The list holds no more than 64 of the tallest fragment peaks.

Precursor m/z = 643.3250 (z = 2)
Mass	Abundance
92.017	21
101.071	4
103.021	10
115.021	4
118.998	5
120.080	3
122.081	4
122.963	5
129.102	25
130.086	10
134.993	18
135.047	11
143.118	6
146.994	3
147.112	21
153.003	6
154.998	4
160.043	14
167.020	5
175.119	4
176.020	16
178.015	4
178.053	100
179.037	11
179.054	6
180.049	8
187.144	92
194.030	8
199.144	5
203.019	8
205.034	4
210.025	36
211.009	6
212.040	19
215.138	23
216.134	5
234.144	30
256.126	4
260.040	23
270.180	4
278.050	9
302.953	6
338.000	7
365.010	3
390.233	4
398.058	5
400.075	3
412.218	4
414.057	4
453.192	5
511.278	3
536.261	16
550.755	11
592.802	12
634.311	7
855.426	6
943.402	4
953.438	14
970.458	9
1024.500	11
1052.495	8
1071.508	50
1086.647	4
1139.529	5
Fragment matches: {"y1 +K": 147.11, "y2 +S": 234.14, "y4 +GV": 390.23, "y9": 970.46, "y10 +T": 1071.51, "y10++": 536.26, "y11++ +L": 592.80, "b2 +TL": 215.14, "b4 +TD[+21.9819]": 453.19, "b9": 953.44, "b10 +V": 1052.50, "b11 +S": 1139.53, "y1-H2O": 129.10, "y1-NH3": 130.09, "y2-H2O": 216.13, "a2": 187.14, "a10": 1024.50, "parent-H2O++": 634.31}
Proposed peptides:
#1 TLTDNMVVGVSK and a sodium ion in place of a proton (+21.982 Da), position not fixed by the fragments | probable
Measured neutral mass: 1284.635 Da

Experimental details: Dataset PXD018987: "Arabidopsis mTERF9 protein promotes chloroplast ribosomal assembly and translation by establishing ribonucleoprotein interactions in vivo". Source species: Arabidopsis thaliana. The study defines the in vivo protein interactome of the chloroplast mTERF9 protein in Arabidopsis by co-immunoprecipitation followed by mass spectrometry. Immunoprecipitates from the mTERF9 bait line are compared with wild-type controls, each in triplicate and each done in two conditions, coded as with and without (probably RNase treatment). Immunoprecipitated proteins precipitated in methanol/ammonium acetate, reduced, alkylated, trypsin digested; nanoLC C18 (Easy-nLC 1000) on Q Exactive Plus, positive mode, DDA top10 HCD. The peptides come from proteins digested with trypsin.